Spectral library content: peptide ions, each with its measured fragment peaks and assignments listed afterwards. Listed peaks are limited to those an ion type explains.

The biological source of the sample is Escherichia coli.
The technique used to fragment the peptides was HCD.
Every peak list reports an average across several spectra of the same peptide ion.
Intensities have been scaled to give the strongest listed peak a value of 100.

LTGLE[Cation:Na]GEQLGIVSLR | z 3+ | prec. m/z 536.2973
• 101.071;20 "imm. Q"
• 102.055;15 "imm. E"
• 112.087;9 "imm. R-NH3"
• 158.093;21 "y1-NH3"
• 173.129;29 "internal SL-CO"
• 175.119;100 "y1"
• 187.144;29 "a2"
• 197.129;15 "b2-H2O"
• 201.124;24 "internal SL"
• 215.140;14 "b2"
• 254.150;9 "b3-H2O"
• 271.176;16 "y2-NH3"
• 288.203;15 "y2"
• 358.210;17 "y3-NH3"
• 375.235;52 "y3"
• 474.304;84 "y4"
• 587.389;29 "y5"
• 611.819;8 "y11^2"
• 644.410;95 "y6"
• 696.879;14 "y13^2"
• 757.492;21 "y7"
• 868.534;10 "y8-NH3"
Chance of being right: 99%

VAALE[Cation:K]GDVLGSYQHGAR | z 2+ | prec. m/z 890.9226
• 101.071;11 "imm. Q"
• 110.071;65 "imm. H"
• 112.087;20 "imm. R-NH3"
• 136.076;22 "imm. Y"
• 143.118;25 "a2"
• 157.108;14 "y1-H2O"
• 158.093;15 "y1-NH3"
• 171.113;64 "b2"
• 175.119;100 "y1"
• 242.150;56 "b3"
• 246.157;13 "y2"
• 303.178;26 "y3"
• 423.211;13 "y4-NH3"
• 440.237;23 "y4"
• 694.274;25 "b7"
• 731.357;14 "y6"
• 800.383;18 "y7-H2O"
• 803.862;14 "b16^2"
• 881.915;47 "p-H2O^2"
• 1087.568;25 "y10"
• 1185.569;15 "y11-NH3"
Chance of being right: 99%

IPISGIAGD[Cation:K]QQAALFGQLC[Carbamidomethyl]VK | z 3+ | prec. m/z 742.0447
• 101.071;5 "imm. Q"
• 120.081;19 "imm. F"
• 129.102;19 "y1-H2O"
• 130.086;11 "y1-NH3"
• 143.118;7 "internal GI-CO"
• 147.113;14 "y1"
• 171.113;5 "internal GI"
• 183.149;100 "a2"
• 201.123;6 "internal IS"
• 211.144;40 "b2"
• 233.165;8 "internal LF-CO"
• 246.181;5 "y2"
• 261.161;4 "internal LF"
• 298.176;8 "internal PIS"
• 355.198;7 "internal PISG"
• 406.211;5 "y3"
• 468.283;4 "b5"
• 758.338;5 "y13^2"
• 786.867;4 "y14^2"
• 787.362;4 "y14^2 isotope"
• 822.376;10 "y15^2"
• 898.924;4 "y17-NH3^2"
• 907.431;9 "y17^2"
• 907.933;11 "y17^2 isotope"
• 941.942;10 "y18-H2O^2"
• 942.440;13 "y18-NH3^2"
• 950.948;41 "y18^2"
• 998.484;5 "y19-H2O^2"
• 1007.490;14 "y19^2"
Chance of being right: 99%

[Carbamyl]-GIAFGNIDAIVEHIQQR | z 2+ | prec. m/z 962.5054
• 110.072;3 "imm. H"
• 120.081;15 "imm. F"
• 175.119;13 "y1"
• 185.128;3 "internal IA"
• 186.123;12 "a2"
• 191.118;4 "internal AF-CO"
• 214.118;67 "b2"
• 219.113;5 "internal AF"
• 242.150;5 "internal IQ"
• 276.134;3 "internal AFG"
• 285.155;100 "b3"
• 300.155;2 "internal IDA"
• 303.177;7 "y2"
• 319.140;10 "internal FGN"
• 390.176;6 "internal AFGN"
• 404.230;3 "a4"
• 413.227;3 "y3-H2O"
• 431.236;20 "y3"
• 432.224;27 "b4"
• 489.246;11 "b5"
• 544.322;13 "y4"
• 547.313;3 "y9^2"
• 603.286;4 "b6"
• 604.820;4 "y10^2"
• 661.365;2 "y11^2"
• 664.351;2 "y5-NH3"
• 681.378;32 "y5"
• 699.346;4 "b7-NH3"
• 716.372;13 "b7"
• 746.897;6 "y13^2"
• 810.421;31 "y6"
• 820.427;11 "y14^2"
• 847.436;2 "y15-NH3^2"
• 855.946;6 "y15^2"
• 892.469;3 "y7-NH3"
• 902.433;2 "b9"
• 909.489;43 "y7"
• 953.995;4 "p-NH3^2"
• 1022.573;20 "y8"
• 1093.610;29 "y9"
• 1191.617;4 "y10-NH3"
• 1208.637;49 "y10"
• 1321.718;12 "y11"
• 1435.770;7 "y12"
• 1475.756;4 "b14-H2O"
• 1492.786;24 "y13"
• 1639.851;8 "y14"
Chance of being right: 99%

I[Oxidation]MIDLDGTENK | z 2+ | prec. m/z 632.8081
• 102.055;22 "imm. E"
• 129.102;100 "y1-H2O"
• 130.086;36 "y1-NH3"
• 147.113;89 "y1"
• 233.132;43 "a2"
• 244.130;29 "y2-NH3"
• 261.128;96 "b2"
• 261.156;58 "y2"
• 491.247;19 "y4"
• 548.268;51 "y5"
• 663.293;72 "y6"
• 664.288;19 "y6 isotope"
• 776.380;32 "y7"
• 891.407;30 "y8"
Chance of being right: 99%